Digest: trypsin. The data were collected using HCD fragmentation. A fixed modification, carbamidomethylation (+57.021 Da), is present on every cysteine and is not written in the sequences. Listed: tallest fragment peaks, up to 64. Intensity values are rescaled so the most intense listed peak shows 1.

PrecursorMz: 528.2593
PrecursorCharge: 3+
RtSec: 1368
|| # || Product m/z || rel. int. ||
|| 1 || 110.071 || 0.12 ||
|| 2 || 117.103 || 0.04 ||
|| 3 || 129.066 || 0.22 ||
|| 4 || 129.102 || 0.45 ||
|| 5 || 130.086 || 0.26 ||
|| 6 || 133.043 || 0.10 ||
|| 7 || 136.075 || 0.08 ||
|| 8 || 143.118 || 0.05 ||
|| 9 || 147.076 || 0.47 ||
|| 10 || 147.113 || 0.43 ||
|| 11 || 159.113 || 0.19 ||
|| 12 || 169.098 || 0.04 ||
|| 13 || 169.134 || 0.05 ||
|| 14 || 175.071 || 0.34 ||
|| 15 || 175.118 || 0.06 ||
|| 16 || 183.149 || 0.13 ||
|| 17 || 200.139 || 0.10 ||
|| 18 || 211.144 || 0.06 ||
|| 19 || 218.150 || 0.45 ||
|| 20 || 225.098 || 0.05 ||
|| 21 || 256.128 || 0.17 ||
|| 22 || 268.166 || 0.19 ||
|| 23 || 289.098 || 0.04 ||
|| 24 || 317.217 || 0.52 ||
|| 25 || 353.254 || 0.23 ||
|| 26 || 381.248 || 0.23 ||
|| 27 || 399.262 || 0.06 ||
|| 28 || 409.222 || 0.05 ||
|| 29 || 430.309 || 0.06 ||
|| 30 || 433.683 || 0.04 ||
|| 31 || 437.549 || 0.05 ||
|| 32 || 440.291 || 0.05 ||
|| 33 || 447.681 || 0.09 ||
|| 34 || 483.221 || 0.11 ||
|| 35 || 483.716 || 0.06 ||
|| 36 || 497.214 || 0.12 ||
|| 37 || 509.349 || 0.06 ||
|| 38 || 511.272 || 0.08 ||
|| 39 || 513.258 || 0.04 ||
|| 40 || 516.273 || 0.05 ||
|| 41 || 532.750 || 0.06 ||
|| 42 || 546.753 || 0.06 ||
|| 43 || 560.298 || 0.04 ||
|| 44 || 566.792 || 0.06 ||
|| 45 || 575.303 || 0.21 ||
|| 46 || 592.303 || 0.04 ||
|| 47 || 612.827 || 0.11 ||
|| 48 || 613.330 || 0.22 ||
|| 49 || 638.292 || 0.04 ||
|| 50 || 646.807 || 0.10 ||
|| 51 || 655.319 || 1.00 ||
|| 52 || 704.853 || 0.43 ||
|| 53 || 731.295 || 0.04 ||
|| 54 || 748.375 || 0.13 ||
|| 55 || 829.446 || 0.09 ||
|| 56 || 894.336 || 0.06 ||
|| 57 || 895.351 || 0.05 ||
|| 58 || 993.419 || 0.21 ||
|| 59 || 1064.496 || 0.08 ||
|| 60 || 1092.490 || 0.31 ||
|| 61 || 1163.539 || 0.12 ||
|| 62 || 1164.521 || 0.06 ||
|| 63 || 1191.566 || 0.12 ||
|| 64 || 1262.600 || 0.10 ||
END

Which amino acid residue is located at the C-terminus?
Lysine (K).

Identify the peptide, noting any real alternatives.
SSVCQNGRDYVVAK
Conf.: secure

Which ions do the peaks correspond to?
129.102: y1-H2O
130.086: y1-NH3
133.043: immonium C(cam)
136.075: immonium Y
147.076: a2
147.113: y1
159.113: y3^2+
175.071: b2
200.139: y2-H2O
218.150: y2
256.128: b3-H2O
289.098: internal CQ
317.217: y3
399.262: y4-NH3
511.272: y9^2+
566.792: y10-NH3^2+
575.303: y10^2+
646.807: y11-NH3^2+
655.319: y11^2+
704.853: y12^2+
748.375: y13^2+

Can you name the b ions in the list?
b2.